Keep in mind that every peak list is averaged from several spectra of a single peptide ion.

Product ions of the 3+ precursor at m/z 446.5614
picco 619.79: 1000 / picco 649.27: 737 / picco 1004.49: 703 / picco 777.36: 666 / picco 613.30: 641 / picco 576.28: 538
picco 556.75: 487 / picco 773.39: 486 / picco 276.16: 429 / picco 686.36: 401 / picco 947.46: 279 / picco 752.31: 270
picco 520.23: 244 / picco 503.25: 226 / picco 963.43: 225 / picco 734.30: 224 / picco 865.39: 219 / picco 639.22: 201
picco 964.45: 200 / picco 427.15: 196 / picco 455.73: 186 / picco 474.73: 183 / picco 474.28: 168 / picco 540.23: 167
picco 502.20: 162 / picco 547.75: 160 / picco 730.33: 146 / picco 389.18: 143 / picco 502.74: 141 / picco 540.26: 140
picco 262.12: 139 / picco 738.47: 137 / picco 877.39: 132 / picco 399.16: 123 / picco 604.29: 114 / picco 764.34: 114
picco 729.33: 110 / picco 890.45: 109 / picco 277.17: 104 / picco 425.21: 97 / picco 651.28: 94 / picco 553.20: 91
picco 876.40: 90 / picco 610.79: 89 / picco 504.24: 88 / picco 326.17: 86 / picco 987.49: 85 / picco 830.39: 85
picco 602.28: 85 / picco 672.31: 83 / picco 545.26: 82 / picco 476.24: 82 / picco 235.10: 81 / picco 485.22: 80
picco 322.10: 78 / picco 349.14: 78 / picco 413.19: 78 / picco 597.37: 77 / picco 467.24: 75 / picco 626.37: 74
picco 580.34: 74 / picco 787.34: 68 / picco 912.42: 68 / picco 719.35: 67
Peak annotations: 262.12 is internal FGG; 276.16 is y2; 277.17 is y2 iso1; 349.14 is internal SFGG; 389.18 is y6²⁺; 502.20 is internal KEED; 502.74 is y9²⁺; 520.23 is y4; 576.28 is y10²⁺; 610.79 is y11-H2O²⁺; 619.79 is y11²⁺; 649.27 is y5; 777.36 is y6; 890.45 is y7; 947.46 is b9; 1004.49 is y9
Candidate: VSFGGLKEEDTR
Confidence: confident, 99%
Runners-up: none close
PTMs: none
Bond coverage: 9 of 11

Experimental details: The analysed material came from Zea mays. Fragmented using CID.